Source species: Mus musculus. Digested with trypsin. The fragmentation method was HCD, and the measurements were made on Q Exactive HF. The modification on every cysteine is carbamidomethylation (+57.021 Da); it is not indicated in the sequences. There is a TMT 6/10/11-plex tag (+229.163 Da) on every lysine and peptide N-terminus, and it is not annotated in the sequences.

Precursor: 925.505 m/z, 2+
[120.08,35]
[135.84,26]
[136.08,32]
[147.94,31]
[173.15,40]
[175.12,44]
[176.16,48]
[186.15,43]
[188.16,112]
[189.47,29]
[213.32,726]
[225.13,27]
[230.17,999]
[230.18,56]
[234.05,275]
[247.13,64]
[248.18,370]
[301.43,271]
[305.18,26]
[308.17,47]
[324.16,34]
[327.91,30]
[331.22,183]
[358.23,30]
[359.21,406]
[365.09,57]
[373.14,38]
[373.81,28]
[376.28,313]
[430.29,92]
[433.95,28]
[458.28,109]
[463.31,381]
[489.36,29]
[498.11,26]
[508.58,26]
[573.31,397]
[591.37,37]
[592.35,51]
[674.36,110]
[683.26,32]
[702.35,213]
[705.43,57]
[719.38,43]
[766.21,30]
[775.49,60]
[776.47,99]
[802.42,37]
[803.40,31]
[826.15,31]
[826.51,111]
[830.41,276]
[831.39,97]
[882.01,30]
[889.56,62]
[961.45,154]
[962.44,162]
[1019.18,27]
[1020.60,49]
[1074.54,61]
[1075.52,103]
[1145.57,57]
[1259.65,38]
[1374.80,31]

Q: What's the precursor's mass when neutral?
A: With 1.00728 as the proton mass, (m/z − 1.00728) × 2 = 1848.995 Da.

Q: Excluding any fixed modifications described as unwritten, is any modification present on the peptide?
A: Yes, as follows: deamidation on Q10.

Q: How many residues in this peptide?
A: Length: 12 residues.

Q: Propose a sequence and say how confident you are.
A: EVDEQMLAIQ[+0.9840]SK (prob. 95%)

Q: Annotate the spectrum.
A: 230.17 is tag ion; 331.22 is a1; 359.21 is b1; 373.14 is internal DEQ; 376.28 is y1; 430.29 is a2; 458.28 is b2; 463.31 is y2; 573.31 is b3; 592.35 is y3; 674.36 is a4; 702.35 is b4; 705.43 is y4; 776.47 is y5; 802.42 is a5; 830.41 is b5; 889.56 is y6; 961.45 is b6; 1020.60 is y7; 1074.54 is b7; 1145.57 is b8

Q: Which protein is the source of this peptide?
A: Tubulin beta-3 chain (Tubb3, Q9ERD7), residues 325 to 336.